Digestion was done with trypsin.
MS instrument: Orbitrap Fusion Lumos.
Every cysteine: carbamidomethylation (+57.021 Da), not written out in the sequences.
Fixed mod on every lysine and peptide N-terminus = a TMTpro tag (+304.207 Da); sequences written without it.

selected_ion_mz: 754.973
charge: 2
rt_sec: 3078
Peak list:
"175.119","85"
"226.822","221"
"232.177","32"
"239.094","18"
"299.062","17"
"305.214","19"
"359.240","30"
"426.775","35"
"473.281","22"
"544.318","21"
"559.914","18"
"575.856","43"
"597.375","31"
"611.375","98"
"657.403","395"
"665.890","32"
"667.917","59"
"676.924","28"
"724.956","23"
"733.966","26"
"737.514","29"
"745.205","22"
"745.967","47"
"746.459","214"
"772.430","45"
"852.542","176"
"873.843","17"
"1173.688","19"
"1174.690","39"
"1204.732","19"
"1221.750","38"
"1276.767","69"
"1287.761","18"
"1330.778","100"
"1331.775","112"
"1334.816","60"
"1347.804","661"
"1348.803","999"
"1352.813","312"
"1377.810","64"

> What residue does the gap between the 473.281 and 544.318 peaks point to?
They sit 71.037 apart, and that matches alanine (A) (residue mass 71.037).

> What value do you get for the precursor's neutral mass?
Neutral mass = 2 × (m/z − 1.00728) = 1507.931 Da.

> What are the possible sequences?
KDLANAIR - firm

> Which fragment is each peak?
y1 (175.12) | tag ion (305.21) | y3 (359.24) | y4 (473.28) | y5 (544.32) | b5++ (575.86) | b6++ (611.38) | y6 (657.40) | b7++ (667.92) | b1 (737.51) | prec-H2O++ (745.97) | prec-NH3++ (746.46) | y7 (772.43) | b2 (852.54) | b6 (1221.75) | b7 (1334.82)